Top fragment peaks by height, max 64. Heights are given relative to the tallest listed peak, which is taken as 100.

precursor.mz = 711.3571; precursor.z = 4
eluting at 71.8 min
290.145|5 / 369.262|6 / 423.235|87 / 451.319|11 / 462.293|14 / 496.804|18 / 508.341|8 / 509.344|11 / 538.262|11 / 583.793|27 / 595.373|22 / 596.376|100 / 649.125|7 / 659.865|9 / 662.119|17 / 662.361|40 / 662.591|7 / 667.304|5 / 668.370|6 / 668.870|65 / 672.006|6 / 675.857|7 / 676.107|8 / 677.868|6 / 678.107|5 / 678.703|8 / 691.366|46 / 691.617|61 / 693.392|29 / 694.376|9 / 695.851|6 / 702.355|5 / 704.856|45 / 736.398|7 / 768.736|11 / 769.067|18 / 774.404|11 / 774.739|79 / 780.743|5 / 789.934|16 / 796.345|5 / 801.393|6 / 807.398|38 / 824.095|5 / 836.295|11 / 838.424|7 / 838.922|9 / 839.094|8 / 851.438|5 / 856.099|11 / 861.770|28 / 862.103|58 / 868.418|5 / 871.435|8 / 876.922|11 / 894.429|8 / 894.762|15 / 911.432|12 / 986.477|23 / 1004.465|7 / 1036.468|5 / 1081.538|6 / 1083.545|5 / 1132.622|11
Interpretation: [+304.2071]-K[+304.2071]GES[+79.9663]QTDIEITREEDFTR
Confidence in the match: 0.98
Other possibilities: none
Mods: a TMTpro tag on the N-terminus, a TMTpro tag on K1 and phosphorylation on S4; Theoretical neutral mass: 2841.4043 Da; Precursor error: -1.8 ppm; Share of listed intensity explained: 34%; Cleavages seen: 10 of 17; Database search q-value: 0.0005; Taxon: Mus musculus; Precursor neutral mass: 2841.399 Da
Ions assigned: {"y3": 423.24, "y4": 538.26, "y5": 667.30, "y6": 796.35, "y9 2+": 583.79, "y11 2+": 704.86, "y14 2+": 876.92, "b1 2+": 369.26, "b3 2+": 462.29, "b8 2+": 774.40, "b9 2+": 838.92, "b15 3+": 807.40, "y8-NH3": 1036.47, "y11-H2O 2+": 695.85, "y15-H3PO4 2+": 911.43, "y17-H3PO4 2+": 1004.47, "b4-H3PO4 2+": 496.80, "b7-H3PO4 2+": 668.87, "b9-H3PO4 2+": 789.93}

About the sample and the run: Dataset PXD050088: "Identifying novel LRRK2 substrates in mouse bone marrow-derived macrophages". Sampled organism(s): Mus musculus. The study asks how the Parkinson's disease-linked LRRK2 G2019S variant, and a kinase-dead D1994A mutant, change LRRK2 substrate phosphorylation in mouse bone marrow-derived macrophages after lysosomal damage. Wild-type and mutant macrophages, untreated or treated with LLOMe, were compared by TMTpro 16-plex proteomics and phosphoproteomics with four replicates per condition. Sample details: material: bone marrow-derived macrophages. Proteolytic enzyme: trypsin. Acquisition: CID on Orbitrap Eclipse.